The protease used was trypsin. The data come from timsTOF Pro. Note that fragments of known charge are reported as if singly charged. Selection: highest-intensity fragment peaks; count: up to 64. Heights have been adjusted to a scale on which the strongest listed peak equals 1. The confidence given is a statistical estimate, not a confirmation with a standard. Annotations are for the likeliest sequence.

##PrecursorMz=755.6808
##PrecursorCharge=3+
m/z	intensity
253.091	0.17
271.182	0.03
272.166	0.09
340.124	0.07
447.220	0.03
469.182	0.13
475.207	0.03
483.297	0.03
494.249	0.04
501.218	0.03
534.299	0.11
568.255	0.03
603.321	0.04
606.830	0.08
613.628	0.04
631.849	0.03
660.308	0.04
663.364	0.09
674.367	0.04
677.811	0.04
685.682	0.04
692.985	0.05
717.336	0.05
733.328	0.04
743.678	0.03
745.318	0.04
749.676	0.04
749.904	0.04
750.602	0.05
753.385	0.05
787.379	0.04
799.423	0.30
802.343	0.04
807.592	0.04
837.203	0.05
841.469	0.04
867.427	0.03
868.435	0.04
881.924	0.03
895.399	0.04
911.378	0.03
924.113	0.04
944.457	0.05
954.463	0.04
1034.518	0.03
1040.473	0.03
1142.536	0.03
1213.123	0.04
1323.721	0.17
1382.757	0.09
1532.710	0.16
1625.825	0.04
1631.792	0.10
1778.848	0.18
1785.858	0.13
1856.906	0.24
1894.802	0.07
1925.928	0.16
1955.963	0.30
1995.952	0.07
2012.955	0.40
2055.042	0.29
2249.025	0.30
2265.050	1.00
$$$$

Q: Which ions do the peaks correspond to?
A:
534.299,y4
799.423,y6
1532.710,y12
1631.792,y13
1778.848,y14
1925.928,y15
2012.955,y16
717.336,y17³⁺
253.091,b2
340.124,b3
733.328,b6
802.343,b13²⁺
1894.802,b15
954.463,y15-H2O²⁺
1995.952,y16-NH3
469.182,b4-H2O
749.676,prec-H2O³⁺

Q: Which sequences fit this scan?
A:
* DHSFFVDEFDNLHQYVPR	secure